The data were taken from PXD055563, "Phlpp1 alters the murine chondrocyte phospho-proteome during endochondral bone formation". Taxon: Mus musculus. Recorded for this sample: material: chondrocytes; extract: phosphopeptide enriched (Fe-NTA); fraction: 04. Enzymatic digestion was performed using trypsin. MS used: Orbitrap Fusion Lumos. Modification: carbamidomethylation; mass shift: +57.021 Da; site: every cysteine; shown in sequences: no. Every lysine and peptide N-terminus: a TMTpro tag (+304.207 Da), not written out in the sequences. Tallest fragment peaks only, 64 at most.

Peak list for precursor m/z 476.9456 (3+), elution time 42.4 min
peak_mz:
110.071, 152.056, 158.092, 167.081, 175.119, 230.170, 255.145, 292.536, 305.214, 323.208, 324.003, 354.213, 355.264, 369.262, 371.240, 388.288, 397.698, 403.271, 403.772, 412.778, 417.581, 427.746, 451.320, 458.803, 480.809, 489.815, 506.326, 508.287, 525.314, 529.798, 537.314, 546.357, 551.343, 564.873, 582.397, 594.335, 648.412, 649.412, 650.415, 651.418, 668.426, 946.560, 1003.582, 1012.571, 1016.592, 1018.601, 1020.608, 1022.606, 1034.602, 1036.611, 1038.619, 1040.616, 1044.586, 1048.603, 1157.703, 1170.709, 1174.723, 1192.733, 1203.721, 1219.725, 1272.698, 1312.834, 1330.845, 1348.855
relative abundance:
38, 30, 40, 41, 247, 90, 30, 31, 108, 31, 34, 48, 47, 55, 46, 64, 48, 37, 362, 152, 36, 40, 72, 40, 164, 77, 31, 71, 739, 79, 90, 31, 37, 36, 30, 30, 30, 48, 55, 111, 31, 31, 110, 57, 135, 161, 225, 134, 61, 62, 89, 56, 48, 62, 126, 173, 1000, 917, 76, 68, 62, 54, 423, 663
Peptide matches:
1. KS(+79.97)PGPVR [95%]
Modifications: phosphorylation on S2
Elemental formula: C48[13C]14H108N13[15N]4O18P
Taxon: Mus musculus
Precursor neutral mass: 1427.815 Da
Stretches of unproven order: P3-G4, P5-V6
Matched peaks: 175.119 -> y1, 371.240 -> y3, 525.314 -> y5, 369.262 -> b1^2, 529.798 -> b4^2, 158.092 -> y1-17, 354.213 -> y3-17, 508.287 -> y5-17, 594.335 -> y6-98, 403.772 -> b2-98^2, 480.809 -> b4-98^2, 305.214 -> intact tag